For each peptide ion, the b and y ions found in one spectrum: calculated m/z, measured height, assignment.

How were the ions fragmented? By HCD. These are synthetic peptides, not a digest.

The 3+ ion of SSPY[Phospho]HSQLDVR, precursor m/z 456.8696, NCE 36
175.071 110 b2
175.119 230 y1
274.187 999 y2
389.214 110 y3
427.728 30 y7²⁺
502.298 80 y4
549.242 50 y8²⁺
597.769 70 y9²⁺
630.357 50 y5
717.389 200 y6
854.448 140 y7
1097.478 20 y8

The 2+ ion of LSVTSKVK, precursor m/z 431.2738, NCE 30
147.113 120 y1
201.123 559 b2
246.181 100 y2
281.682 40 y5²⁺
300.192 10 b3
331.216 170 y6²⁺
374.276 100 y3
374.732 130 y7²⁺
401.239 20 b4
461.308 310 y4
562.356 999 y5
616.366 10 b6
661.424 739 y6
715.435 30 b7
748.456 919 y7

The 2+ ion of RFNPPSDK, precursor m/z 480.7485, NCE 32
147.113 569 y1
258.140 140 b4²⁺
262.140 230 y2
304.177 70 b2
306.666 30 b5²⁺
349.172 50 y3
418.220 999 b3
446.225 150 y4
515.273 120 b4
543.277 340 y5
612.325 120 b5
657.320 40 y6
699.357 250 b6
804.389 20 y7
814.384 759 b7

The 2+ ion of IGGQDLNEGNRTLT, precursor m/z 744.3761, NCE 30
120.066 60 y1
171.113 200 b2
228.134 110 b3
233.150 80 y2
334.197 20 y3
356.193 220 b4
471.220 450 b5
490.298 130 y4
577.781 100 b11²⁺
584.304 90 b6
604.341 120 y5
628.305 320 b12²⁺
630.813 30 y11²⁺
659.323 40 y12²⁺
661.363 759 y6
684.847 110 b13²⁺
687.834 40 y13²⁺
698.347 50 b7
790.405 490 y7
827.389 50 b8
904.448 999 y8
1017.532 390 y9
1132.559 509 y10
1154.555 40 b11
1255.603 70 b12
1260.618 30 y11
1317.639 90 y12
1374.661 240 y13

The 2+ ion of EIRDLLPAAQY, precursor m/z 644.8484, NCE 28
182.081 80 y1
310.140 140 y2
370.719 20 b6²⁺
381.177 40 y3
399.235 10 b3
419.245 160 b7²⁺
454.764 130 b8²⁺
490.282 160 b9²⁺
514.262 20 b4
549.267 350 y5
554.311 20 b10²⁺
627.346 80 b5
662.351 10 y6
740.430 999 b6
837.483 20 b7
908.520 310 b8
979.557 460 b9
1107.616 90 b10

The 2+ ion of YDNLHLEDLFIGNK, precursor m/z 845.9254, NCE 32
147.113 270 y1
261.156 380 y2
279.098 290 b2
318.177 999 y3
393.140 619 b3
431.261 470 y4
500.722 40 b8²⁺
506.225 130 b4
557.264 20 b9²⁺
578.330 200 y5
593.317 420 y10²⁺
630.798 10 b10²⁺
643.283 460 b5
649.859 60 y11²⁺
691.414 220 y6
706.880 130 y12²⁺
756.367 350 b6
764.394 80 y13²⁺
806.441 150 y7
885.410 160 b7
935.483 370 y8
1000.437 380 b8
1048.567 500 y9
1113.521 410 b9
1185.626 410 y10
1260.589 380 b10
1298.710 30 y11
1373.674 110 b11
1412.753 20 y12
1430.695 40 b12
1544.738 20 b13

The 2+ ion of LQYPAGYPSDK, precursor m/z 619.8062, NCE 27
242.150 999 b2
349.172 10 y3
405.213 200 b3
417.703 150 y8²⁺
446.225 250 y4
499.235 220 y9²⁺
609.288 20 y5
666.309 70 y6
737.346 80 y7
793.388 20 b7
834.399 929 y8
997.463 619 y9

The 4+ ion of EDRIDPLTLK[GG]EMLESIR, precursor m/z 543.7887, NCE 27
175.119 110 y1
288.203 40 y2
309.184 60 y5²⁺
315.148 30 b5²⁺
363.674 250 b6²⁺
375.235 380 y3
420.217 120 b7²⁺
470.740 150 b8²⁺
504.278 739 y4
515.289 90 y12³⁺
560.295 639 y8²⁺
616.837 519 y9²⁺
617.362 509 y5
629.289 759 b5
667.361 999 y10²⁺
712.873 50 b11²⁺
726.342 629 b6
748.402 200 y6
772.429 150 y12²⁺
778.393 40 b12²⁺
839.426 220 b7
877.445 360 y7
940.473 100 b8
1053.557 60 b9
1119.583 140 y8

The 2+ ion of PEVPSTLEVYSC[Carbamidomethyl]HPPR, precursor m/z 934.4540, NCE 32
175.119 60 y1
227.103 999 b2
272.172 40 y2
326.171 380 b3
369.224 360 y3
423.224 20 b4
506.283 60 y4
510.256 30 b5
611.304 10 b6
666.314 40 y5
679.830 30 y11²⁺
723.346 20 y12²⁺
753.346 100 y6
771.872 370 y13²⁺
821.406 70 y14²⁺
853.430 20 b8
916.409 210 y7
1015.478 150 y8
1144.520 170 y9
1257.604 100 y10
1358.652 40 y11
1445.684 70 y12
1499.683 20 b13
1542.737 420 y13
1641.805 10 y14

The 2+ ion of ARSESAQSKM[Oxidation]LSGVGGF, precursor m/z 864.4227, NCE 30
166.086 200 y1
280.129 266 y3
444.220 266 b4
523.251 200 y6
531.252 67 b5
546.759 133 b10²⁺
602.289 333 b6
636.335 266 y7
646.817 200 b12²⁺
675.328 266 b13²⁺
724.862 533 b14²⁺
730.348 999 b7
753.372 200 b15²⁺
781.883 200 b16²⁺
817.380 466 b8
945.475 599 b9
998.498 133 y10
1092.510 266 b10
1205.594 133 b11
1292.626 133 b12

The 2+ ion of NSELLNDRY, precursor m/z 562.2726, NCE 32
182.081 490 y1
202.082 370 b2
284.130 20 y4²⁺
331.125 390 b3
338.182 230 y2
340.672 30 y5²⁺
397.214 30 y6²⁺
444.209 70 b4
453.209 130 y3
567.252 699 y4
680.336 999 y5
793.420 889 y6
922.463 460 y7
1009.495 100 y8

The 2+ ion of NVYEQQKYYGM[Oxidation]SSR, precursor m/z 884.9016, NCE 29
175.119 120 y1
214.119 999 b2
349.183 260 y3
377.182 470 b3
506.225 150 b4
553.240 360 y5
696.814 120 y11²⁺
716.303 380 y6
762.342 250 b6
778.346 799 y12²⁺
879.367 729 y7
1007.461 400 y8
1053.500 120 b8
1135.520 360 y9
1263.579 120 y10
1392.621 210 y11
1555.685 90 y12

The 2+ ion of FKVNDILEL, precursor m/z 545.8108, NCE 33
132.102 833 y1
261.145 146 y2
276.171 270 b2
489.282 83 b4
604.309 479 b5
717.393 999 b6
830.477 687 b7
959.520 333 b8